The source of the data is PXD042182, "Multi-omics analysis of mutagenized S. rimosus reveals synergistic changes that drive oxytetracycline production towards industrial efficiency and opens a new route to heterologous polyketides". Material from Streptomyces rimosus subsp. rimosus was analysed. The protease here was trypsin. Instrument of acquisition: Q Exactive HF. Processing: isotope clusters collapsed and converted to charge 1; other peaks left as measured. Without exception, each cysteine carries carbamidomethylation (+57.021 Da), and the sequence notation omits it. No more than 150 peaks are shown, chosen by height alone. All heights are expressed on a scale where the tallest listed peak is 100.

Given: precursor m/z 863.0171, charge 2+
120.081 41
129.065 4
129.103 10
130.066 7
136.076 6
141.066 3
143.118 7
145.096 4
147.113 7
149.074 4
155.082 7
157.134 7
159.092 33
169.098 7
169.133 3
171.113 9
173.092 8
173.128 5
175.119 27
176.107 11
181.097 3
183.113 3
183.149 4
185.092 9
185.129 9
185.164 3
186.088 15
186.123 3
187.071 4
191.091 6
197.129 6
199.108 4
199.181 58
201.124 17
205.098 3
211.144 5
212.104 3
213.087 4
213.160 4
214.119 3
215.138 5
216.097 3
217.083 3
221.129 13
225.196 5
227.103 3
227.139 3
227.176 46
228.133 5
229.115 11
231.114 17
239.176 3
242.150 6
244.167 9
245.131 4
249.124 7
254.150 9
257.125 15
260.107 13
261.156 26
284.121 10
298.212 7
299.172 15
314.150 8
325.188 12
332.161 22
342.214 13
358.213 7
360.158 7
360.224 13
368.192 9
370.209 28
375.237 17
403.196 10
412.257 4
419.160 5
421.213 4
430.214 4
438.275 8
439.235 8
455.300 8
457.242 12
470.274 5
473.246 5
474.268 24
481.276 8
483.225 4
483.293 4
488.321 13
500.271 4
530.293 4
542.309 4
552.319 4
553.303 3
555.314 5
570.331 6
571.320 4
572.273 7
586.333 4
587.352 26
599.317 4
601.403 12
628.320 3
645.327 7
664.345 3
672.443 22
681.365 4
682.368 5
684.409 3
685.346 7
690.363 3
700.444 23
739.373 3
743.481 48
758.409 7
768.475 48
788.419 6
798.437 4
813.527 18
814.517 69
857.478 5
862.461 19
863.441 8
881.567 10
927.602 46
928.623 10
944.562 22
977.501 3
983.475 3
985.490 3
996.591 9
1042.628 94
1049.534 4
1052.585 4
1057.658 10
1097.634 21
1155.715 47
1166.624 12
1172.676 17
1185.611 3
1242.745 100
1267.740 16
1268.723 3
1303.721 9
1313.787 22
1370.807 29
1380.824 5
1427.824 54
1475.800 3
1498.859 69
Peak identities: 129.065 -> int. AG, 157.134 -> int. LA-CO, 173.128 -> int. SL-CO, 175.119 -> y1, 183.113 -> int. SL-H2O, 185.129 -> int. LA, 186.088 -> int. AGG, 199.181 -> a2, 201.124 -> int. SL, 214.119 -> int. AAA, 216.097 -> int. GAS, 227.176 -> b2, 242.150 -> int. LAG, 257.125 -> int. AGGA, 298.212 -> b3, 299.172 -> int. LAGG, 358.213 -> y3-NH3, 375.237 -> y3, 412.257 -> b5, 455.300 -> y9-H2O++, 483.293 -> b6, 488.321 -> y4, 552.319 -> b7-H2O, 570.331 -> b7, 601.403 -> y5, 672.443 -> y6, 743.481 -> y7, 798.437 -> b9, 814.517 -> y8, 927.602 -> y9, 1042.628 -> y10, 1155.715 -> y11, 1242.745 -> y12, 1313.787 -> y13, 1370.807 -> y14, 1427.824 -> y15, 1498.859 -> y16
Match: LLAGGASLDLAAALLSLR
Reliability: 99%
Could also be: none close
Mods: none
Formula: C77H137N21O23
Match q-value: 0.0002
Protein: Actinorhodin polyketide putative beta-ketoacyl synthase 2 (SRIMR7_02400, A0ABY3YSM7)
Residues: 351-368